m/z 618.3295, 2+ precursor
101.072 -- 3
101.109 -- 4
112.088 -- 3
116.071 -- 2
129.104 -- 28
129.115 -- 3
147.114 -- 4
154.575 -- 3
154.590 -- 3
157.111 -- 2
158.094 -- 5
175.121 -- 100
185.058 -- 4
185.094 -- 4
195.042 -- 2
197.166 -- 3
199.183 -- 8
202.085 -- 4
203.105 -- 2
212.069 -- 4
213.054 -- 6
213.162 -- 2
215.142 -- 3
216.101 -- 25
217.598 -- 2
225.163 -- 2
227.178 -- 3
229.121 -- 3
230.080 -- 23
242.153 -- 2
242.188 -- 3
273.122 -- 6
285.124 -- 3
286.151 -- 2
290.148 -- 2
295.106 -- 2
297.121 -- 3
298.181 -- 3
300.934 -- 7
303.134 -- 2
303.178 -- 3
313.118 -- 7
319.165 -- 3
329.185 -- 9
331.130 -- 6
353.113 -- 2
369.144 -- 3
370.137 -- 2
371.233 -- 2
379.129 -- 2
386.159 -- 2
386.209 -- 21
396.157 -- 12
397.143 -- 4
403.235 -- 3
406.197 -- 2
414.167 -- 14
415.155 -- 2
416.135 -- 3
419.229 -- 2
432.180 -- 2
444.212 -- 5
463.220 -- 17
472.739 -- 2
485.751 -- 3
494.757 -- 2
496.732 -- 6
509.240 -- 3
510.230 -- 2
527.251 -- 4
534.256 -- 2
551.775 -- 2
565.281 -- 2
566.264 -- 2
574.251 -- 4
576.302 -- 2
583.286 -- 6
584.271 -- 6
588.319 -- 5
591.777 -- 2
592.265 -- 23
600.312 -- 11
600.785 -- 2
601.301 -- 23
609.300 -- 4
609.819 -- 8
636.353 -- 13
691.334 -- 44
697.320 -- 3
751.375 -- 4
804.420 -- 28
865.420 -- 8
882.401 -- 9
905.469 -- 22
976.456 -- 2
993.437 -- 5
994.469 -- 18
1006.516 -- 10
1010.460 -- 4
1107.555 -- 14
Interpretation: KLENDGYIQR (confidence 99%)
Mods: none | Intensity explained: 30% | Bond coverage: 7 of 9 | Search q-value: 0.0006
Peak assignments: 175.12 is y1 +R; 303.18 is y2 +Q; 636.35 is y5 +GYI; 751.38 is y6 +D; 865.42 is y7 +N; 994.47 is y8 +E; 1107.56 is y9 +L; 242.19 is b2 +KL; 371.23 is b3 +E; 600.31 is b5 +ND; 157.11 is y1-H2O; 158.09 is y1-NH3; 286.15 is y2-NH3; 976.46 is y8-H2O; 225.16 is b2-NH3; 583.29 is b5-NH3; 101.11 is a1; 609.82 is parent-NH3²⁺; 101.07 is imm Q; 112.09 is imm R-NH3; 129.12 is imm R
Looks chimeric with: DNTTIVEGSGDK, 2+, precursor 618.30. Ions: 147.11 is y1; 230.08 is b2; 319.17 is y3; 331.13 is b3; 406.20 is y4; 432.18 is b4; 463.22 is y5; 592.27 is y6; 691.33 is y7; 804.42 is y8; 905.47 is y9; 1006.52 is y10

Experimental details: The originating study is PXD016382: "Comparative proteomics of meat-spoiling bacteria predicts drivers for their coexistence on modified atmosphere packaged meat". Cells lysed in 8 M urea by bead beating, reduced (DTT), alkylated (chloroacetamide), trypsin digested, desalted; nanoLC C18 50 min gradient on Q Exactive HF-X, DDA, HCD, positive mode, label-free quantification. Experimental condition: material: bacterial cells; medium: meat simulation medium; time: exponential growth phase. The peptides come from proteins digested with trypsin. MS/MS on Q Exactive HF-X, fragmentation by HCD.